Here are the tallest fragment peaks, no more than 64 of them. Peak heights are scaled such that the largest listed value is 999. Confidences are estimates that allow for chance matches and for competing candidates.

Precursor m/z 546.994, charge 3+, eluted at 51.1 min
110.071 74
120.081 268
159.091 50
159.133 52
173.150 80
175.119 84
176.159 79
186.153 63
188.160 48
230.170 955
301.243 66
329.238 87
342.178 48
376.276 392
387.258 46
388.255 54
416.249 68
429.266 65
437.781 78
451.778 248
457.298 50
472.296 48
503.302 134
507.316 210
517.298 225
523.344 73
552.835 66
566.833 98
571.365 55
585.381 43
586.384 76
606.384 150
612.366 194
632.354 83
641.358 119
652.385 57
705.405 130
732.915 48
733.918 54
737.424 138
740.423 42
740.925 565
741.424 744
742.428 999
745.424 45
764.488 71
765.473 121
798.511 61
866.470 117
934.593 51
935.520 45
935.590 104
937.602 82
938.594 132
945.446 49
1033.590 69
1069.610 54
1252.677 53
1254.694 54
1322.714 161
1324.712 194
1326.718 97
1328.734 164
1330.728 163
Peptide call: [TMT6plex]-WK[TMT6plex]EMVMK[TMT6plex] (secure)
Calculated monoisotopic mass: 1637.9606 Da
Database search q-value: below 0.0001
Observed mass: 1637.960 Da
Order not shown by the fragments: none
Peak assignments:
| m/z | ion |
|---|---|
| 376.276 | y_1 |
| 507.316 | y_2 |
| 606.384 | y_3 |
| 737.424 | y_4 |
| 866.470 | y_5 |
| 612.366 | y_6^2+ |
| 416.249 | b_1 |
| 387.258 | b_2^2+ |
| 451.778 | b_3^2+ |
| 1033.590 | b_4 |
| 517.298 | b_4^2+ |
| 566.833 | b_5^2+ |
| 632.354 | b_6^2+ |
| 388.255 | a_1 |
| 159.091 | imm(W) |
| 230.170 | tag ion |

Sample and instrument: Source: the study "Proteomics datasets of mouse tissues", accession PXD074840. Species of origin: Mus musculus. The sample: strain: C57BL/6N; sex: male and female mixed in TMT set. Digestion enzyme: trypsin. For these measurements the instrument was Orbitrap Exploris 240 and fragmentation was done by HCD.